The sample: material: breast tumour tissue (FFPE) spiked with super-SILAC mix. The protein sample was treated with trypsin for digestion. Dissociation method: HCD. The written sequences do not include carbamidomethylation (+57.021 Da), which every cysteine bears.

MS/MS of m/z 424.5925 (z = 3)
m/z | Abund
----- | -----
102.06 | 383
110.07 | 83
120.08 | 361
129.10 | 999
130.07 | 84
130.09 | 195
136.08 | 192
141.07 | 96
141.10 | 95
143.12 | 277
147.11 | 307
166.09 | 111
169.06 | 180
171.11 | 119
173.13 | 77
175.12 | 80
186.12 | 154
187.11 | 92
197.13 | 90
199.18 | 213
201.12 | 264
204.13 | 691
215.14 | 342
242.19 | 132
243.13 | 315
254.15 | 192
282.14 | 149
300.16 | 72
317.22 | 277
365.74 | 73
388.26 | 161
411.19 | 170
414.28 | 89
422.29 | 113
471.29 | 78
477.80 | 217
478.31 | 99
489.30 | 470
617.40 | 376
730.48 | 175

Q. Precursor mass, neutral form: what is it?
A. Mass (neutral) 1270.756 Da, computed as (m/z − 1.00728) × 3.

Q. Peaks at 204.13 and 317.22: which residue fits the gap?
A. Here the gap is 113.09, a match for leucine or isoleucine (L/I) with its residue mass of 113.08.

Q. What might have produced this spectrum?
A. EGLELLKTAIGK 0.99

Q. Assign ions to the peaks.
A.
147.11: y1
204.13: y2
317.22: y3
388.26: y4
489.30: y5
617.40: y6
730.48: y7
365.74: y7^2
422.29: y8^2
300.16: b3
129.10: y1-H2O
130.09: y1-NH3
186.12: y2-H2O
187.11: y2-NH3
471.29: y5-H2O
477.80: y9-H2O^2
169.06: b2-H2O
282.14: b3-H2O
411.19: b4-H2O
102.06: a1
143.12: int. GL-CO
171.11: int. GL
215.14: int. LE-CO
242.19: int. LK
243.13: int. LE